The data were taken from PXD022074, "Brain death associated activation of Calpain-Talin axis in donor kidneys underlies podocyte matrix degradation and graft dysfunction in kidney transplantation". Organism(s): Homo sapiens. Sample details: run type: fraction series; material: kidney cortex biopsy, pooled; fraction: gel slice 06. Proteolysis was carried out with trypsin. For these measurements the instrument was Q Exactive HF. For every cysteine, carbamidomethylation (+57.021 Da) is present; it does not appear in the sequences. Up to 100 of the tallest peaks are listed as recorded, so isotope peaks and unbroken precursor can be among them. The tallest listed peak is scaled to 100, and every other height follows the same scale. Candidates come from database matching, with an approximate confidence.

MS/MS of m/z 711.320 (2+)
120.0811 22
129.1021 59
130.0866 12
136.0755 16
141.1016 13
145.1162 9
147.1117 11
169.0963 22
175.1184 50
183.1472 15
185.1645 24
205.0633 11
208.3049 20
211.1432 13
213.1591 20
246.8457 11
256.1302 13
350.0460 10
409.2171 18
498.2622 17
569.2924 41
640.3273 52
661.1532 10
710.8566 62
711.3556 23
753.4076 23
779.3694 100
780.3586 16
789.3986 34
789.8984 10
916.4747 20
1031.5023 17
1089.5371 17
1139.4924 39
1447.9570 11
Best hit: M[Oxidation]GDADYLAAWHR
Estimated probability: 99%
Modifications: oxidation on M1 | Monoisotopic mass: 1420.6194 Da | Share of listed intensity explained: 27% | Bond coverage: 7 of 11 | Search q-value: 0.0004 | Source protein: Protein deacetylase HDAC6 (HDAC6, Q9UBN7) | Taxon: Homo sapiens | Neutral mass: 1420.625 Da
Interpreted peaks: imm. Y = 136.0755, y1 = 175.1184, b2 = 205.0633, y4 = 569.2924, y5 = 640.3273, y6 = 753.4076, y7 = 916.4747, y8 = 1031.5023